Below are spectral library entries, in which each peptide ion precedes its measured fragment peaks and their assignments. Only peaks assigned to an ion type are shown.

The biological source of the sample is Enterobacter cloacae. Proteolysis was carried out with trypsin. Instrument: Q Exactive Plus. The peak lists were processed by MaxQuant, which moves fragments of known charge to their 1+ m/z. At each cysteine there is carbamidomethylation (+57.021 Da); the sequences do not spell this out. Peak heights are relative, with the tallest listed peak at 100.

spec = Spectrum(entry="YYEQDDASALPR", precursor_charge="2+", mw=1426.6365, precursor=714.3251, mz_array=[101.072, 102.056, 136.076, 158.093, 175.119, 240.098, 244.092, 255.147, 258.109, 265.120, 272.173, 293.115, 299.140, 327.135, 385.256, 439.268, 456.179, 456.294, 543.327, 614.364, 729.391, 844.419, 954.460, 955.451, 972.478, 1083.512, 1084.502, 1101.521, 1264.589], intensity_array=[4, 4, 92, 1, 21, 7, 3, 6, 4, 5, 36, 6, 100, 30, 9, 7, 8, 11, 20, 34, 28, 50, 3, 10, 54, 10, 7, 69, 7], label=["imm. Q", "imm. E", "imm. Y", "y1-NH3", "y1", "internal-EQ-H2O", "internal-QD", "y2-NH3", "internal-EQ", "internal-YE-CO", "y2", "internal-YE", "a2", "b2", "y3", "y4-NH3", "b3", "y4", "y5", "y6", "y7", "y8", "y9-H2O", "y9-NH3", "y9", "y10-H2O", "y10-NH3", "y10", "y11"])
Reliability: 0.99